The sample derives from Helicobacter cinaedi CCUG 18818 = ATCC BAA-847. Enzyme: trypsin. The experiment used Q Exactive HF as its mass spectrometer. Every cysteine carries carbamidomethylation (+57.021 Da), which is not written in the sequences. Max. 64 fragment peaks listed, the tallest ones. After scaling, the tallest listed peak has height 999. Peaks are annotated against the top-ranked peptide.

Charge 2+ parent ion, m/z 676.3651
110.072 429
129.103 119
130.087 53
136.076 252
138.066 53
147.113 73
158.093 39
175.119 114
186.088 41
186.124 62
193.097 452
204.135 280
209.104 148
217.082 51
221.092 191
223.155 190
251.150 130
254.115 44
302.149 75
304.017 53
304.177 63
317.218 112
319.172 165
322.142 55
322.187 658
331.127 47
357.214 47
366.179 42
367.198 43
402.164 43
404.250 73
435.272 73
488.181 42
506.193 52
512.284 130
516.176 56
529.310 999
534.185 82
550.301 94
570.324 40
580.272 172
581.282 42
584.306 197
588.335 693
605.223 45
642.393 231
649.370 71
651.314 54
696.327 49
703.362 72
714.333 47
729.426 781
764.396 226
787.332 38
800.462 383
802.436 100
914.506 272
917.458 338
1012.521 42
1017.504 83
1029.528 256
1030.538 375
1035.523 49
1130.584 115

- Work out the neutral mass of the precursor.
  1350.716 Da, i.e. (m/z − 1.00728) × 2.

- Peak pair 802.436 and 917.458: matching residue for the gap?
  Gap 115.022: aspartate (D), residue mass 115.027.

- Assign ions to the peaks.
  - immonium H, 110.072
- y1-H2O, 129.103
- y1-NH3, 130.087
- y1, 147.113
- y2-H2O, 186.124
- y2, 204.135
- int. AH, 209.104
- int. HI-CO, 223.155
- int. HI, 251.150
- b3-H2O, 304.177
- y3, 317.218
- b3, 322.187
- int. HID, 366.179
- y4, 404.250
- b4, 435.272
- b5, 550.301
- y6-H2O, 570.324
- y11^2, 584.306
- y6, 588.335
- b6, 649.370
- y7, 703.362
- b7, 764.396
- y8, 802.436
- y9, 917.458
- b10-H2O, 1017.504
- y10, 1030.538
- b11-H2O, 1130.584

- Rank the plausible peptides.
  #1 IAHIDVDPSSIGK [0.99]
Further peaks fit a co-eluting peptide: GYTDNASLPIGSR [z=2] - y1 175.119, b2 221.092, y3 319.172, b3 322.142, y5 529.310, y6 642.393, y7 729.426, y8 800.462, y9 914.506, y10 1029.528